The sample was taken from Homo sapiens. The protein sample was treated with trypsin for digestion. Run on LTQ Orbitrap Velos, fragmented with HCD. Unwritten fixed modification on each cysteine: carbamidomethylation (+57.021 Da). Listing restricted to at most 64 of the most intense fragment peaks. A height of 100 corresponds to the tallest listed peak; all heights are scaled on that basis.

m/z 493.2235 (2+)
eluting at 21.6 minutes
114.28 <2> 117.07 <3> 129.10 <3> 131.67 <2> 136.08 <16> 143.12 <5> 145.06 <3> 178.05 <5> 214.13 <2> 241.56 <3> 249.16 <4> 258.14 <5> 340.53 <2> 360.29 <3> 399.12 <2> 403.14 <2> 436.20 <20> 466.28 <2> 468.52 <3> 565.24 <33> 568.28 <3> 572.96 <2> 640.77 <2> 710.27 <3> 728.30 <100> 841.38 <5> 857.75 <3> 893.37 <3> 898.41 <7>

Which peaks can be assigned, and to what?
mz,ion
117.07,a2
136.08,Imm-Y
145.06,b2
258.14,b3
436.20,y3
565.24,y4
728.30,y5
841.38,y6
898.41,y7

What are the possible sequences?
SGIYETRC
Reliability: 99%

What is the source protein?
AP-2 complex subunit mu (AP2M1, Q96CW1), residues 428 to 435.

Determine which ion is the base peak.
That peak, m/z 728.30, is y5: the last 5 residues (YETRC), charge 1+.